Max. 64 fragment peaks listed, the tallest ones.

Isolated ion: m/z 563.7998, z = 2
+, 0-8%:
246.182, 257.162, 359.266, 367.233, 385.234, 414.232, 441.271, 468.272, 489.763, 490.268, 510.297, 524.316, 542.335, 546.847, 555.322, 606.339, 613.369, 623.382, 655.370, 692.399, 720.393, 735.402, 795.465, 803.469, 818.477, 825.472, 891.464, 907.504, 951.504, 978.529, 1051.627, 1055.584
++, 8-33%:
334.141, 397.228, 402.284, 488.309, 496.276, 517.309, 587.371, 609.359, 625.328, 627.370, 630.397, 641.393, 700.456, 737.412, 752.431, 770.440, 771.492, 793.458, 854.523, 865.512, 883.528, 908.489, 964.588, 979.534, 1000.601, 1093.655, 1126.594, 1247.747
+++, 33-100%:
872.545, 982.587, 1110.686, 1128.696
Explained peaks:
precursor 1126.594
y(5) 630.397
y(7) 908.489
y(6) 793.458
y(4) 517.309
y(3) 402.284
y(6)^2+ 397.228
b(3) 334.141
y(8) 979.534
y(5)-NH3 613.369
y(8)^2+ 490.268
y(7)-NH3 891.464
y(2)-NH3 257.162
Possible sequences: {"FAN[Deamidated]YIDKVR": "99%"}
Modifications: deamidation on N3 | Molecular formula: C52H79N13O15 | Calculated monoisotopic mass: 1125.5819 Da | Explained intensity: 22% | Measured neutral mass: 1125.585 Da | Order not shown by the fragments: K7-R9

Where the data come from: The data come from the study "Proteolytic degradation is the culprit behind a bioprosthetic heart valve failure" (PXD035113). Organism: Homo sapiens. Protein digestion was performed with trypsin. Spectra from maXis.